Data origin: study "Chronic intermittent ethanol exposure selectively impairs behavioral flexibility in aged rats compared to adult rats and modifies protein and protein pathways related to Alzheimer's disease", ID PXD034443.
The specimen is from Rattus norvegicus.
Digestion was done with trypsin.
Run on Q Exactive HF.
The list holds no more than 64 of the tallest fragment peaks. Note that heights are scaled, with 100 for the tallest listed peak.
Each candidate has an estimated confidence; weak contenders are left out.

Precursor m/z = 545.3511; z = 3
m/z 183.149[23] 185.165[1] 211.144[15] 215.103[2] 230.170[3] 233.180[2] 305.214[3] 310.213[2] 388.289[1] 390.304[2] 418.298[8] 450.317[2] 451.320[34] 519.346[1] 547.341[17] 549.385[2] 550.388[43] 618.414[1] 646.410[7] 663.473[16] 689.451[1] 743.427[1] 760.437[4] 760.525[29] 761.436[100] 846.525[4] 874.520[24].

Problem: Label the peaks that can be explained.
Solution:
451.32,y1
550.39,y2
663.47,y3
760.53,y4
418.30,b1
547.34,b2
646.41,b3
761.44,b4
874.52,b5
743.43,b4-H2O
390.30,a1
519.35,a2
618.41,a3
846.53,a5
183.15,internal IP-CO
211.14,internal IP
215.10,internal VD
310.21,internal PLV
305.21,tag ion

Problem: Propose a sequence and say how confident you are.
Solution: [TMTpro]-LEVDIPLVK[TMTpro] [confident, 99%]

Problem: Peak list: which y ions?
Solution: y1, y2, y3 and y4.

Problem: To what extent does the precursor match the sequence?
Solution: Theoretical m/z 545.3510; mass error +0.2 ppm.